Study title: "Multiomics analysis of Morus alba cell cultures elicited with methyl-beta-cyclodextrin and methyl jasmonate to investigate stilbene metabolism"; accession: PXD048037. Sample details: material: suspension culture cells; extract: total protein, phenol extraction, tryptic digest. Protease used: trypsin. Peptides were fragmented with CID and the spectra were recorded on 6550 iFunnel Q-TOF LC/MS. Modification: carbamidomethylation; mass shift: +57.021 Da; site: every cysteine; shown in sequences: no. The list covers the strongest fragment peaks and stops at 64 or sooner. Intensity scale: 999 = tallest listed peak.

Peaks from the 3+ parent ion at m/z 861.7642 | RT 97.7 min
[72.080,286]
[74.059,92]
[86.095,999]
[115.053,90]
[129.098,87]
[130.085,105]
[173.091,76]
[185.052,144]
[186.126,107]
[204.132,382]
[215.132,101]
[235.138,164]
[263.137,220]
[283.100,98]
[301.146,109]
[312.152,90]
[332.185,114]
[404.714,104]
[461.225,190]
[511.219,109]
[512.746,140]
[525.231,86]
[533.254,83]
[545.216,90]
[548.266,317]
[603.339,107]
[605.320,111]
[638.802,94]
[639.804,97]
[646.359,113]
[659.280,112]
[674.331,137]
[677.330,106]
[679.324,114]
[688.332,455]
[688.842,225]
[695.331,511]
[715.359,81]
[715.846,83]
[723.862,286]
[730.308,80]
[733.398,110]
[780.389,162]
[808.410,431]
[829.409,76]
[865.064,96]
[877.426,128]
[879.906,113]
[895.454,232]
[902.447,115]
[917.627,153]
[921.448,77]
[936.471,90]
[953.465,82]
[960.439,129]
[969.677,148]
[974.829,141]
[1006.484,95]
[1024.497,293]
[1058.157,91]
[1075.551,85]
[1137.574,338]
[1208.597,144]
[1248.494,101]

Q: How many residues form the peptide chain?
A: Peptide length = 24 residues.

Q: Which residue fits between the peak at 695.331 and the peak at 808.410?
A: For a gap of 113.079, the match is leucine or isoleucine (L/I), with residue mass 113.084.

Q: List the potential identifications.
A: VYVGNLSWGVDNAALESLFSEQGK [firm, 99%]

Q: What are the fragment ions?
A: L/I immonium at 86.095, y6+ at 695.331, y13-H2O++ at 688.332, y7+ at 808.410, y2+ at 204.132, y10+ at 1137.574, y5+ at 548.266, y9+ at 1024.497, V immonium at 72.080, y8+ at 895.454, y13-NH3++ at 688.842, b2+ at 263.137, y4+ at 461.225, y11+ at 1208.597, y9++ at 512.746, y18-H2O++ at 960.439, y8-H2O+ at 877.426, b8-NH3+ at 902.447, y3+ at 332.185, b6+ at 646.359, b7+ at 733.398, y6-H2O+ at 677.330, y1-NH3+ at 130.085, y7++ at 404.714, y9-H2O+ at 1006.484, y1++ at 74.059, b10+ at 1075.551